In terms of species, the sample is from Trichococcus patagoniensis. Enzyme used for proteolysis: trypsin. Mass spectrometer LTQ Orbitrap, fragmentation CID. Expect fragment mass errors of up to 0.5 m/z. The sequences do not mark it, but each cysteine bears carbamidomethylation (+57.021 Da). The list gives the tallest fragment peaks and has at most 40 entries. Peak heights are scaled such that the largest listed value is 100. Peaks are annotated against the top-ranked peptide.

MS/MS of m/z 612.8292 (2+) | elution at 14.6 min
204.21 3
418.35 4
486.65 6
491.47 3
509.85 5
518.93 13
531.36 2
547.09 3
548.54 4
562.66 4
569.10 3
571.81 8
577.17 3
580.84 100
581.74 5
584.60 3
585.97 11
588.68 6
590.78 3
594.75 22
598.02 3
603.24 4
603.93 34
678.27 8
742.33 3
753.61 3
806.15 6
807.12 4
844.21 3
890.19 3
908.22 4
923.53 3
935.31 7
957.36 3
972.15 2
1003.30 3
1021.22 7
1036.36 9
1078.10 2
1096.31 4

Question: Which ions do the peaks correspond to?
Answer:
518.93,y9 2+
547.09,b5
569.10,y10 2+
603.93,prec-H2O 2+
678.27,y6
806.15,y7
890.19,b8-H2O
908.22,b8
935.31,y8
1003.30,b9-H2O
1021.22,b9
1036.36,y9

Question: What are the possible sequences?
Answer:
- STTEKM[Oxidation]ITLGK [0.99]

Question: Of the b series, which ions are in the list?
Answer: b5, b8 and b9.